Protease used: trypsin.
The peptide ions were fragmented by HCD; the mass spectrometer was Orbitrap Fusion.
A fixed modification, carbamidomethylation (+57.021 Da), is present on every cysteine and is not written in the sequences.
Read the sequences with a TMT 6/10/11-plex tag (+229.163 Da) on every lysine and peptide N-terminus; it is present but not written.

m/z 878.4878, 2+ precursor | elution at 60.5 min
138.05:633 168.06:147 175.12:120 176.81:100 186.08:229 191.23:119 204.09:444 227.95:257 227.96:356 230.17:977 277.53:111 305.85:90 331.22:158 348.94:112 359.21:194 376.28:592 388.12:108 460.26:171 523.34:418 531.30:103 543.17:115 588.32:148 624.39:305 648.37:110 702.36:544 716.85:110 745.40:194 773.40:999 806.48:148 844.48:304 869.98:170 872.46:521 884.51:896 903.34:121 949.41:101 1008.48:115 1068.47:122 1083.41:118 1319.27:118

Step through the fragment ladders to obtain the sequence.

Given a precursor m/z of 878.4878 and a charge of 2+, the neutral mass equals 1754.961 Da.

y fragments, read from the C-terminus, starting with one water and one proton (19.018):
y1 376.28: +357.26 = K(+229.16)
y2 523.34: +147.06 = F
y3 624.39: +101.05 = T
y5 884.51: +260.12 = a gap consistent with L/I + M(+15.99), or P + Y
How far from the last y ion to MH+? 871.46 = an unread stretch

Series: b; read from: N-terminus; start: a proton (1.007):
b1 359.21: +358.20 = E with the terminal +229.16
b2 460.26: +101.05 = T
b3 531.30: +71.04 = A
b4 588.32: +57.02 = G
b5 702.36: +114.04 = N
b6 773.40: +71.04 = A
b7 872.46: +99.06 = V

These steps get as far as ETAGNAV[gap 260.12]TFK, leaving the gaps open.

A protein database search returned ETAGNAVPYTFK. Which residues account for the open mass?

PY accounts for the 260.12 gap (calc. 260.116).
The peptide's calculated mass is 1754.961 Da.

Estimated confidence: 99%
Annotation:
773.40	b6
230.17	tag ion
884.51	y5
376.28	y1
702.36	b5
872.46	b7
523.34	y2
624.39	y3
844.48	a7
359.21	b1
745.40	a6
460.26	b2
869.98	prec-NH3 2+
331.22	a1
588.32	b4
531.30	b3